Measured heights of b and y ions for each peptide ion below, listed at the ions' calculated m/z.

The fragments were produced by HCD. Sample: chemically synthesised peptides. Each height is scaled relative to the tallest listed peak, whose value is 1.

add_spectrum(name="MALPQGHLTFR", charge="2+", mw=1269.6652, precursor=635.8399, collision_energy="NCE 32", peaks={175.12: (0.040, "y1"), 203.08: (0.410, "b2"), 316.17: (0.090, "b3"), 322.19: (0.020, "y2"), 337.19: (0.010, "y5^2"), 365.70: (0.010, "y6^2"), 423.24: (0.050, "y3"), 429.73: (0.050, "y7^2"), 478.26: (1.000, "y8^2"), 534.80: (0.160, "y9^2"), 536.32: (0.050, "y4"), 570.32: (0.010, "y10^2"), 673.38: (0.050, "y5"), 730.40: (0.210, "y6"), 858.46: (0.090, "y7"), 955.51: (0.630, "y8"), 1068.59: (0.030, "y9"), 1139.63: (0.020, "y10")})

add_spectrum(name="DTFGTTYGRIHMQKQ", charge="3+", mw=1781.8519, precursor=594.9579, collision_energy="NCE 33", peaks={147.08: (0.550, "y1"), 217.08: (0.470, "b2"), 275.17: (0.410, "y2"), 364.15: (0.020, "b3"), 403.23: (0.100, "y3"), 421.17: (0.030, "b4"), 499.27: (0.100, "y8^2"), 500.23: (0.020, "b9^2"), 534.27: (0.150, "y4"), 580.80: (0.180, "y9^2"), 625.30: (0.020, "b11^2"), 631.33: (0.360, "y10^2"), 671.33: (0.110, "y5"), 681.85: (0.250, "y11^2"), 710.36: (1.000, "y12^2"), 783.90: (0.530, "y13^2"), 834.42: (0.020, "y14^2"), 997.54: (0.070, "y8"), 1160.60: (0.030, "y9")})

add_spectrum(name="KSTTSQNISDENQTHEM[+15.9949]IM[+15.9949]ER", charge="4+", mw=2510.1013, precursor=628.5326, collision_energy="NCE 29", peaks={175.12: (0.050, "y1"), 216.13: (0.030, "b2"), 374.19: (0.160, "b7^2"), 418.23: (0.030, "b4"), 430.73: (0.070, "b8^2"), 451.20: (0.030, "y3"), 474.24: (0.040, "b9^2"), 505.26: (0.050, "b5"), 539.74: (0.050, "y8^2"), 603.77: (0.020, "y9^2"), 633.32: (0.200, "b6"), 660.79: (0.150, "y10^2"), 711.32: (0.040, "y5"), 725.31: (0.180, "y11^2"), 747.36: (0.680, "b7"), 782.82: (0.340, "y12^2"), 826.34: (1.000, "y13^2"), 840.36: (0.050, "y6"), 860.45: (0.090, "b8"), 882.88: (0.070, "y14^2"), 939.90: (0.060, "y15^2"), 977.42: (0.050, "y7"), 1062.51: (0.020, "b10"), 1078.47: (0.030, "y8")})

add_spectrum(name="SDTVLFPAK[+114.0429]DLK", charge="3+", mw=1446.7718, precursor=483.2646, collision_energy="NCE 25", peaks={147.11: (0.050, "y1"), 203.07: (0.250, "b2"), 260.20: (0.250, "y2"), 304.11: (0.120, "b3"), 393.23: (1.000, "y6^2"), 403.18: (0.190, "b4"), 466.76: (0.230, "y7^2"), 516.27: (0.220, "b5"), 523.31: (0.090, "y8^2"), 572.84: (0.040, "y9^2"), 617.36: (0.150, "y4"), 623.36: (0.060, "y10^2"), 663.33: (0.060, "b6"), 680.88: (0.020, "y11^2"), 688.40: (0.170, "y5"), 785.45: (0.960, "y6"), 932.52: (0.160, "y7"), 1045.60: (0.100, "y8")})

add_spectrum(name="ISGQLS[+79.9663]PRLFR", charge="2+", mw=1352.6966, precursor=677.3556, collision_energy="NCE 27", peaks={175.12: (0.380, "y1"), 201.12: (0.100, "b2"), 322.19: (0.150, "y2"), 344.72: (0.220, "y5^2"), 386.20: (0.200, "b4"), 428.22: (0.050, "y6^2"), 435.27: (0.110, "y3"), 499.29: (0.060, "b5"), 577.30: (0.380, "y9^2"), 620.81: (0.310, "y10^2"), 688.43: (1.000, "y5"), 855.42: (0.260, "y6"), 919.44: (0.080, "b8"), 968.51: (0.120, "y7"), 1032.52: (0.070, "b9"), 1153.59: (0.070, "y9"), 1179.59: (0.050, "b10")})